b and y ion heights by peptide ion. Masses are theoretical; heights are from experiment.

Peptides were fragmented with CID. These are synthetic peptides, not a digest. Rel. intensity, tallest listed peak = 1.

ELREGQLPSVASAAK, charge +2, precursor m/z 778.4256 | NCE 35
218.150   0.01 = y2; 243.134   0.01 = b2; 289.187   0.09 = y3; 365.708   0.01 = y8++
376.219   0.12 = y4; 399.235   0.03 = b3; 422.250   0.01 = y9++; 447.256   0.12 = y5
462.251   0.01 = b8++; 486.280   0.02 = y10++; 528.278   0.02 = b4; 546.325   0.08 = y6
555.301   0.01 = b10++; 579.312   0.06 = y12++; 585.299   0.03 = b5; 590.820   0.05 = b11++
633.357   0.09 = y7; 634.336   0.02 = b12++; 657.362   0.09 = y13++; 705.373   0.07 = b14++
713.904   1.00 = y14++; 730.409   0.43 = y8; 826.442   0.42 = b7; 843.493   0.07 = y9
923.495   0.04 = b8; 971.552   0.02 = y10; 1010.527   0.08 = b9; 1028.573   0.08 = y11
1109.595   0.12 = b10; 1157.616   0.25 = y12; 1180.632   0.19 = b11; 1267.664   0.07 = b12
1313.717   0.01 = y13; 1338.701   0.16 = b13; 1409.738   0.26 = b14; 1426.801   0.17 = y14

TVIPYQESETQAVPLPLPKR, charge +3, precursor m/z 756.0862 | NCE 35
257.179   0.01 = y4++; 303.214   0.01 = y2; 305.705   0.01 = y5++; 314.207   0.04 = b3
362.247   0.01 = y6++; 400.267   0.01 = y3; 410.774   0.01 = y7++; 411.260   0.01 = b4
460.308   0.01 = y8++; 513.351   0.01 = y4; 559.856   0.01 = y10++; 574.324   0.01 = b5
610.380   0.01 = y11++; 610.404   0.01 = y5; 674.901   0.01 = y12++; 702.382   0.01 = b6
718.417   0.01 = y13++; 723.488   0.01 = y6; 782.938   0.01 = y14++; 820.540   0.03 = y7
831.425   0.01 = b7; 846.968   0.01 = y15++; 918.457   0.01 = b8; 919.609   0.01 = y8
928.499   0.01 = y16++; 977.026   1.00 = y17++; 1046.570   0.01 = b19++; 1047.499   0.01 = b9
1083.102   0.01 = y19++; 1118.704   0.01 = y10; 1148.547   0.01 = b10; 1219.752   0.01 = y11
1347.643   0.01 = b12; 1348.795   0.01 = y12; 1435.827   0.01 = y13; 1446.711   0.01 = b13
1543.764   0.01 = b14; 1564.869   0.01 = y14; 1656.848   0.01 = b15

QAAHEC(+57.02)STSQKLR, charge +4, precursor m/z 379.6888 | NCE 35
144.605   0.01 = y2++; 175.119   0.09 = y1; 200.103   0.03 = b2; 204.603   0.01 = b4++
208.653   0.04 = y3++; 211.134   0.01 = y5+++; 244.817   0.01 = y6+++; 269.124   0.03 = b5++
271.140   0.02 = b3; 272.682   0.02 = y4++; 273.828   0.02 = y7+++; 288.203   0.29 = y2
316.198   0.11 = y5++; 327.171   0.06 = y8+++; 366.722   0.90 = y6++; 408.199   0.02 = b4
410.184   0.59 = b11+++; 410.238   0.59 = y7++; 415.872   0.63 = y10+++; 416.298   0.63 = y3
439.551   1.00 = y11+++; 443.180   0.04 = b8++; 447.879   0.06 = b12+++; 463.230   0.11 = y12+++
486.696   0.13 = b9++; 490.253   0.35 = y8++; 537.242   0.05 = b5; 544.357   0.05 = y4
550.725   0.01 = b10++; 554.774   0.38 = y9++; 614.772   0.01 = b11++; 623.304   0.01 = y10++
631.389   0.02 = y5; 658.822   0.01 = y11++; 697.272   0.01 = b6; 732.436   0.01 = y6
784.304   0.01 = b7; 819.468   0.01 = y7

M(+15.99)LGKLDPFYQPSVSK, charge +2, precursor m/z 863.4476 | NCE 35
261.127   0.03 = b2; 318.148   0.03 = b3; 333.213   0.02 = y3; 386.207   0.01 = b7++
420.245   0.01 = y4; 446.243   0.06 = b4; 478.248   0.02 = y8++; 517.298   0.32 = y5
526.774   0.01 = y9++; 541.273   0.05 = b9++; 559.327   0.08 = b5; 584.288   0.01 = y10++
605.302   0.03 = b10++; 640.830   0.01 = y11++; 645.357   0.05 = y6; 653.829   0.02 = b11++
674.354   0.57 = b6; 697.345   0.01 = b12++; 704.877   0.04 = y12++; 733.388   0.17 = y13++
746.879   0.03 = b13++; 771.407   0.02 = b7; 790.395   0.05 = b14++; 808.420   0.09 = y7
918.475   0.05 = b8; 955.488   0.03 = y8; 1052.541   1.00 = y9; 1081.539   0.10 = b9
1167.568   0.27 = y10; 1209.597   0.23 = b10; 1280.652   0.20 = y11; 1306.650   0.01 = b11
1393.682   0.01 = b12; 1408.747   0.02 = y12; 1465.769   0.04 = y13; 1492.750   0.05 = b13
1578.853   0.01 = y14; 1579.782   0.02 = b14

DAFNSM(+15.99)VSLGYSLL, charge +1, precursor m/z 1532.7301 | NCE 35
495.281   0.01 = y4; 552.303   0.01 = y5; 665.387   0.06 = y6; 682.250   0.03 = b6
752.419   0.14 = y7; 781.319   0.21 = b7; 851.487   0.15 = y8; 868.351   0.12 = b8
981.435   0.39 = b9; 998.523   0.05 = y9; 1038.456   0.17 = b10; 1085.555   0.09 = y10
1199.598   0.04 = y11; 1201.519   1.00 = b11; 1288.551   0.40 = b12; 1346.666   0.09 = y12
1401.635   0.80 = b13; 1417.703   0.01 = y13

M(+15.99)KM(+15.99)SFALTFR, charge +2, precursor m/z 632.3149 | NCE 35
276.138   0.36 = b2; 322.187   0.12 = y2; 329.140   0.02 = b5++; 364.659   0.01 = b6++
421.201   0.01 = b7++; 421.232   0.01 = y7++; 423.173   0.51 = b3; 423.235   0.51 = y3
471.725   0.01 = b8++; 494.750   0.05 = y8++; 510.205   0.09 = b4; 536.319   0.26 = y4
607.356   0.44 = y5; 657.273   0.09 = b5; 728.311   0.09 = b6; 754.425   0.25 = y6
841.395   1.00 = b7; 841.457   1.00 = y7; 942.442   0.05 = b8; 988.492   0.97 = y8
1089.511   0.05 = b9; 1116.587   0.05 = y9

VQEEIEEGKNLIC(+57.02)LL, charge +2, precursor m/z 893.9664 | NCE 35
357.177   0.01 = b3; 405.217   0.28 = y3; 437.265   0.01 = y7++; 486.219   0.05 = b4
518.301   0.08 = y4; 521.756   0.01 = b9++; 530.297   0.01 = y9++; 578.778   0.01 = b10++
599.304   0.08 = b5; 631.385   0.09 = y5; 635.320   0.07 = b11++; 651.360   0.01 = y11++
691.862   0.11 = b12++; 728.346   0.10 = b6; 745.428   0.05 = y6; 771.877   0.69 = b13++
780.403   0.01 = y13++; 828.419   0.62 = b14++; 844.432   0.01 = y14++; 857.389   0.18 = b7
873.523   0.05 = y7; 914.410   0.05 = b8; 930.544   0.15 = y8; 1042.505   0.09 = b9
1059.587   0.09 = y9; 1156.548   0.06 = b10; 1188.629   0.11 = y10; 1269.632   0.27 = b11
1301.713   0.03 = y11; 1382.716   1.00 = b12; 1430.756   0.02 = y12; 1542.747   0.05 = b13
1559.799   0.03 = y13; 1655.831   0.01 = b14

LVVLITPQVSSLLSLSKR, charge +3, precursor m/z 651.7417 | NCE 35
213.160   0.07 = b2; 252.169   0.01 = y4++; 303.214   0.01 = y2; 312.228   0.06 = b3
352.227   0.01 = y6++; 390.246   0.01 = y3; 425.312   0.07 = b4; 452.285   0.01 = y8++
503.330   0.01 = y4; 538.396   0.13 = b5; 545.335   0.01 = y10++; 590.362   0.02 = y5
609.364   0.02 = y11++; 639.444   0.11 = b6; 657.891   0.01 = y12++; 703.446   0.01 = y6
708.414   0.35 = y13++; 736.497   0.02 = b7; 764.956   0.60 = y14++; 816.530   0.01 = y7
821.499   0.42 = y15++; 864.555   0.01 = b8; 871.033   1.00 = y16++; 890.053   0.01 = b17++
903.562   0.03 = y8; 920.567   0.01 = y17++; 963.624   0.01 = b9; 990.594   0.01 = y9
1089.663   0.01 = y10; 1137.688   0.01 = b11; 1217.721   0.01 = y11; 1840.127   0.01 = y17

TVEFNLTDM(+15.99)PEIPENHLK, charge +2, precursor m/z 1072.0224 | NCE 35
330.166   0.01 = b3; 397.256   0.01 = y3; 477.234   0.01 = b4; 511.299   0.04 = y4
538.790   0.01 = y9++; 591.277   0.13 = b5; 612.308   0.01 = y10++; 640.341   0.01 = y5
704.361   0.05 = b6; 720.345   0.13 = y12++; 737.394   1.00 = y6; 805.409   0.02 = b7
833.909   0.04 = y14++; 850.478   0.11 = y7; 920.436   0.13 = b8; 942.428   0.01 = b16++
979.521   0.02 = y8; 998.970   0.03 = b17++; 1067.471   0.01 = b9; 1076.573   0.08 = y9
1164.524   0.01 = b10; 1223.609   0.30 = y10; 1293.567   0.05 = b11; 1338.636   0.10 = y11
1406.651   0.25 = b12; 1439.683   0.15 = y12; 1552.768   0.05 = y13; 1632.746   0.01 = b14
1666.811   0.02 = y14; 1746.789   0.01 = b15; 1813.879   0.01 = y15; 1883.848   0.01 = b16
1942.922   0.01 = y16; 1996.932   0.01 = b17

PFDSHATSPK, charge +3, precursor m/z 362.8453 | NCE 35
122.586   0.01 = y2++; 147.113   0.05 = y1; 166.102   0.01 = y3++; 216.626   0.01 = y4++
244.166   0.09 = y2; 245.128   0.14 = b2; 252.145   0.01 = y5++; 292.627   0.52 = b5++
320.674   0.13 = y6++; 328.145   0.15 = b6++; 331.198   0.06 = y3; 360.155   0.01 = b3
364.190   0.01 = y7++; 378.669   0.05 = b7++; 421.704   0.30 = y8++; 422.185   0.25 = b8++
432.245   0.19 = y4; 447.187   0.03 = b4; 470.712   0.04 = b9++; 495.238   1.00 = y9++
503.282   0.45 = y5; 584.246   0.04 = b5; 640.341   0.01 = y6; 655.283   0.01 = b6
727.373   0.02 = y7; 756.331   0.01 = b7; 842.400   0.01 = y8; 843.363   0.03 = b8